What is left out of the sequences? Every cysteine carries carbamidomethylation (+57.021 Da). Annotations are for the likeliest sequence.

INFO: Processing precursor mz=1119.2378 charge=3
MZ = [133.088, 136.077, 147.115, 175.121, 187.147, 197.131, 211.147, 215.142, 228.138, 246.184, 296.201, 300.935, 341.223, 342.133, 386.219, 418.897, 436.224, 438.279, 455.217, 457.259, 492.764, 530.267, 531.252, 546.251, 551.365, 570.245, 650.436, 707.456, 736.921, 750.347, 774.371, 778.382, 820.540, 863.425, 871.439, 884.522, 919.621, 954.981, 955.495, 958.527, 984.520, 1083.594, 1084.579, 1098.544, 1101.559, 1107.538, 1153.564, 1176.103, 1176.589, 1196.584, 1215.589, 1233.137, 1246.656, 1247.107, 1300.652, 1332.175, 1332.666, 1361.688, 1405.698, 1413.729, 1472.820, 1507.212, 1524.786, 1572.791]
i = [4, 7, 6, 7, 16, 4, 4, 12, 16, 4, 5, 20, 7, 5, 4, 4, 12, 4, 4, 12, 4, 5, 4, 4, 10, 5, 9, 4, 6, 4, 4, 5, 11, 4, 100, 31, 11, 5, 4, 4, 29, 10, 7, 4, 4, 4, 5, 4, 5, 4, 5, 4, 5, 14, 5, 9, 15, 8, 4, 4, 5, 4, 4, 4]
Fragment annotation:
m/z 147.115: y(1)
m/z 246.184: y(2)
m/z 954.981: y(18)²⁺
m/z 1176.103: y(22)²⁺
m/z 1332.175: y(25)²⁺
m/z 1413.729: y(26)²⁺
m/z 530.267: b(5)
m/z 863.425: y(7)-NH3
m/z 1176.589: y(10)-H2O
m/z 1405.698: y(13)-H2O
m/z 1101.559: b(10)-NH3
m/z 136.077: imm. Y
m/z 1332.666: y(25)²⁺ iso1
Proposed sequence: SNTNIYAQLIDDVN[Deamidated]GVTLASASNIEKDFDVK
Match confidence: 0.40
Could also be: none of these, 0.60
Observed mass: 3354.692 Da

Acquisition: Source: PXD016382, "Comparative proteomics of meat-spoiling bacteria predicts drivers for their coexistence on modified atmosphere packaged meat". Recorded for this sample: material: bacterial cells; medium: meat simulation medium; time: exponential growth phase. Peptides were produced with trypsin as the protease. Acquisition details: instrument Q Exactive HF-X, fragmentation HCD.